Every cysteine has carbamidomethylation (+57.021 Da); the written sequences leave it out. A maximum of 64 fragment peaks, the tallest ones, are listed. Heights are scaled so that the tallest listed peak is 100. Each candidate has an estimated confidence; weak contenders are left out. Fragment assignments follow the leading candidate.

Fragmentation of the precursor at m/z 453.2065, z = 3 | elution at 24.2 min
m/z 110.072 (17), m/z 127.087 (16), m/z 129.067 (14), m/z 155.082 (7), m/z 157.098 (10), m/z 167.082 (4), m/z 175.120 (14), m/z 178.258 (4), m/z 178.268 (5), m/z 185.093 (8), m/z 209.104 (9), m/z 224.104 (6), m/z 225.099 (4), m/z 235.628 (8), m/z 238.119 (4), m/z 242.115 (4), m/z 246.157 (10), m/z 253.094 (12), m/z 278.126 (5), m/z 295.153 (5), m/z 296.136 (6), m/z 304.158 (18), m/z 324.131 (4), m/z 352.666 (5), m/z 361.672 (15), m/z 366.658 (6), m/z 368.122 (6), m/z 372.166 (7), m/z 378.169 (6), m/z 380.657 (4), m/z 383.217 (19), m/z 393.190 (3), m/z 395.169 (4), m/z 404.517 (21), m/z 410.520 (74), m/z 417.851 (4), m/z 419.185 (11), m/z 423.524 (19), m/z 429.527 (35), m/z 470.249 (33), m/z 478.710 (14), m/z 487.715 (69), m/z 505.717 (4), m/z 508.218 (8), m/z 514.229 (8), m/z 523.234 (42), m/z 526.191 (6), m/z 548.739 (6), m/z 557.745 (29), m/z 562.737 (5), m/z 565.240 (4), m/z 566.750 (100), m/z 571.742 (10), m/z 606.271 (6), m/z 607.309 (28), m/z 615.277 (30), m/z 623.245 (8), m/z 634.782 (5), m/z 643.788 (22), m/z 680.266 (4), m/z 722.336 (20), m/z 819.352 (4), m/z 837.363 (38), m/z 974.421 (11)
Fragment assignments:
- y_1 +R, 175.120
- y_2 +A, 246.157
- y_3 +H, 383.217
- y_4 +S, 470.249
- y_4^2+, 235.628
- y_5 +H, 607.309
- y_5^2+, 304.158
- y_6 +D, 722.336
- y_6^2+, 361.672
- y_7 +D, 837.363
- y_7^2+, 419.185
- y_8 +H, 974.421
- y_8^2+, 487.715
- y_9^2+ +A, 523.234
- y_10^2+ +S, 566.750
- y_10^3+, 378.169
- y_11^2+ +P, 615.277
- y_11^3+, 410.520
- y_12^2+ +G, 643.788
- y_12^3+, 429.527
- b_2 +AG, 129.067
- y_5-H2O^2+, 295.153
- y_6-H2O^2+, 352.666
- y_7-H2O, 819.352
- y_8-H2O^2+, 478.710
- y_9-H2O^2+, 514.229
- y_10-H2O^2+, 557.745
- y_11-H2O^2+, 606.271
- y_12-H2O^2+, 634.782
- GP-CO internal, 127.087
- GP internal, 155.082
- PS-CO internal, 157.098
- PS-H2O internal, 167.082
- PS internal, 185.093
- AH internal, 209.104
- GPS-H2O internal, 224.104
- HS internal, 225.099
- GPS internal, 242.115
- HD internal, 253.094
- SAH-H2O internal, 278.126
- SAH internal, 296.136
- AHD internal, 324.131
- HDD internal, 368.122
- PSAH internal, 393.190
- PSAHD internal, 508.218
- PSAHDD internal, 623.245
- immonium H, 110.072
Candidates:
1. AGPSAHDDHSHAR | 0.99
Modifications: none
Molecular formula: C54H80N22O20
Calculated mass: 1356.5919 Da
Precursor mass error: +4.2 ppm
Cleavages seen: 12 of 12
Protein's organism: Rhizobium etli
Order taken from the database: none

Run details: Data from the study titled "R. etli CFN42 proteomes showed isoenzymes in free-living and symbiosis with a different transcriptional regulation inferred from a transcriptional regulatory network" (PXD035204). Material from Rhizobium etli CFN 42 was analysed. Conditions of this sample: strain: CFN42; material: bacteroids from root nodules; setting: symbiosis with Phaseolus vulgaris; time: 18 days post-inoculation. Peptides were generated by digestion with trypsin. Peptides were fragmented with HCD and the spectra were recorded on LTQ.